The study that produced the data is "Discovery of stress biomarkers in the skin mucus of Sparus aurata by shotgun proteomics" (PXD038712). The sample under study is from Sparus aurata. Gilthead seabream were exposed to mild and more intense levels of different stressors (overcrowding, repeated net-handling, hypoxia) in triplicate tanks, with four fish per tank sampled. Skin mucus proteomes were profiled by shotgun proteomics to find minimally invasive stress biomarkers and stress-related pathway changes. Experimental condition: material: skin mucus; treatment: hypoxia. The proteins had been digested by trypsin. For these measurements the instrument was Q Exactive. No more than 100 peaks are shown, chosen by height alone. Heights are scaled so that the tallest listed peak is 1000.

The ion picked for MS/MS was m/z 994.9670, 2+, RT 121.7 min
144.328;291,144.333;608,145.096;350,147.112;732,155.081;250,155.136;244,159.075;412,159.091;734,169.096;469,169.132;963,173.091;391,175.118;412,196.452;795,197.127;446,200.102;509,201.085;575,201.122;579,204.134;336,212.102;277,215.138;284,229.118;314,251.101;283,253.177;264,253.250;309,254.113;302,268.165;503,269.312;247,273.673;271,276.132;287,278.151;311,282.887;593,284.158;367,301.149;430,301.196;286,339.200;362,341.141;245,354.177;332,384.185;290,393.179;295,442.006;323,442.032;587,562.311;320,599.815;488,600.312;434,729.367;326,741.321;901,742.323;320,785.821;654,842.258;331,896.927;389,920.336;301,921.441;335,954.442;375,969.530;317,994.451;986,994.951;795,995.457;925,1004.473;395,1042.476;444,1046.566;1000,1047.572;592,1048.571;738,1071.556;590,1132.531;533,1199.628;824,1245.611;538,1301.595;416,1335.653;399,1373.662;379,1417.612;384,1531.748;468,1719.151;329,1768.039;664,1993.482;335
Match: AEEGAGTQLQQAEDWLSR
Probability: 90%
PTMs: none
Error: -2.1 ppm
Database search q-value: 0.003
Taxon: Sparus aurata
Fragment ions: immonium W (159.091) | a2 (173.091) | y1 (175.118) | b2 (201.085) | y8 (1004.473) | y9 (1132.531) | y10 (1245.611) | y11 (1373.662) | y13 (1531.748)